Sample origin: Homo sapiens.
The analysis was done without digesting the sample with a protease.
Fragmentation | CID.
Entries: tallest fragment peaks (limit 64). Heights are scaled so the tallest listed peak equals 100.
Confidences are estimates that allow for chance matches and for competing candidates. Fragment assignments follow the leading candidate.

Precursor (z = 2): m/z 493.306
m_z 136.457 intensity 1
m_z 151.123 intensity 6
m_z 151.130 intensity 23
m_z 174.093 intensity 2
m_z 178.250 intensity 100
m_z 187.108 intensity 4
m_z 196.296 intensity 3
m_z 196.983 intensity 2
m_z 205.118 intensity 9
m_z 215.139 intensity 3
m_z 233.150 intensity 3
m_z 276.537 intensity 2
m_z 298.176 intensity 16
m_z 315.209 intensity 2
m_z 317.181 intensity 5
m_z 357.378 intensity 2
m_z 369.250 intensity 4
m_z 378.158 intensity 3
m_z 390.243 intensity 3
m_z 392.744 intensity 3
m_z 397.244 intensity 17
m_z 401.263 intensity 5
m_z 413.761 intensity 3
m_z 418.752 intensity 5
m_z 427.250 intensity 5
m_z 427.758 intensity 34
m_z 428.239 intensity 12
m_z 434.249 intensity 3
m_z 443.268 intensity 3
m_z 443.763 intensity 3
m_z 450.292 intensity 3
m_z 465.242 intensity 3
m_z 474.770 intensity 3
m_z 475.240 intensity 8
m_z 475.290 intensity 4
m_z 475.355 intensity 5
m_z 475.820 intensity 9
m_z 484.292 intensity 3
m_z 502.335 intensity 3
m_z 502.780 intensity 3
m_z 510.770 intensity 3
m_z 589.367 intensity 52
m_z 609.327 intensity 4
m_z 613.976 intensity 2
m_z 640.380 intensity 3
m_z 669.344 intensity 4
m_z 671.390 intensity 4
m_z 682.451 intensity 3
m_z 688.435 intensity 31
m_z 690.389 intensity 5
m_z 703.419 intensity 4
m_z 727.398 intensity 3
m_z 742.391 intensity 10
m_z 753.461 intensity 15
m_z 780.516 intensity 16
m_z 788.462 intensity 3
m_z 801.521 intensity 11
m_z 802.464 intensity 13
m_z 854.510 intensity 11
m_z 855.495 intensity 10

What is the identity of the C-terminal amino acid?
L/I (leucine or isoleucine).

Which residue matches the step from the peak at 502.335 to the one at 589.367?
The step is 87.032; serine (S) has residue mass 87.032 and matches it.

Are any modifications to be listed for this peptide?
No, none to report.

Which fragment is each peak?
589.367: y5
427.758: b8++
688.435: y6
397.244: b4
298.176: b3
753.461: b7
801.521: y7
854.510: b8
418.752: b8-H2O++
401.263: y7++
369.250: a4
187.108: VS internal
233.150: y2
640.380: b6
215.139: y2-H2O
502.335: y4

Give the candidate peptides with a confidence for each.
SPLVSRLTL
Conf.: 99%

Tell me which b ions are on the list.
b3, b4, b6, b7 and b8.

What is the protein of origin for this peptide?
Malate dehydrogenase, mitochondrial (MDH2, P40926), residues 47 to 55.

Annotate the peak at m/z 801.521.
Peak m/z 801.521 -> y7: the last 7 residues (LVSRLTL), charge 1+.

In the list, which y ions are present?
y2, y4, y5, y6 and y7.